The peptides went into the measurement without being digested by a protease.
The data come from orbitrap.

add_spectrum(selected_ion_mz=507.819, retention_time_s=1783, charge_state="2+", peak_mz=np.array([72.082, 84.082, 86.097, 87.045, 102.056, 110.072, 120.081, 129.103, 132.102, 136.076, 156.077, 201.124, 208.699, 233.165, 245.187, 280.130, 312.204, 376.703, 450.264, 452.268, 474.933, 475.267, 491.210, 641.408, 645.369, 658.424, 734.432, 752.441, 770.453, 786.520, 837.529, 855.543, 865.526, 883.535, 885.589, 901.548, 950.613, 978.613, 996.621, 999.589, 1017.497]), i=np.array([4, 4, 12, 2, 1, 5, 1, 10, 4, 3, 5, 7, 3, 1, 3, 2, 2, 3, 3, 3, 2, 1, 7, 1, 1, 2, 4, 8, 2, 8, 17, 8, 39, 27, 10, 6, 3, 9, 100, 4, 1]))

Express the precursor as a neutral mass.
(m/z − 1.00728) × 2 = 1013.623 Da.

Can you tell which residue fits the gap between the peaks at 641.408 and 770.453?
A residue mass of 129.043, that of glutamate (E), matches the observed gap of 129.045.

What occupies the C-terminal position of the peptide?
The residue is leucine or isoleucine (L/I).

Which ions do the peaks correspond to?
72.08 = imm V, 84.08 = imm K-17, 86.10 = imm L/I, 102.06 = a1, 132.10 = y1, 201.12 = a2, 245.19 = y2, 312.20 = b5-18^2, 641.41 = b5, 658.42 = y5, 752.44 = b6-18, 770.45 = b6, 786.52 = y6, 855.54 = a7, 865.53 = b7-18, 883.54 = b7, 885.59 = y7

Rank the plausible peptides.
EVKRKELL (99%)

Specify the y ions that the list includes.
y1, y2, y5, y6 and y7.

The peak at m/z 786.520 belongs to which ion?
The ion y6 gives the peak at m/z 786.520; it corresponds to the last 6 residues (KRKELL), charge 1+.

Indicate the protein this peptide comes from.
Zinc finger and BTB domain-containing protein 6 (ZBTB6, Q15916), residues 94 to 101.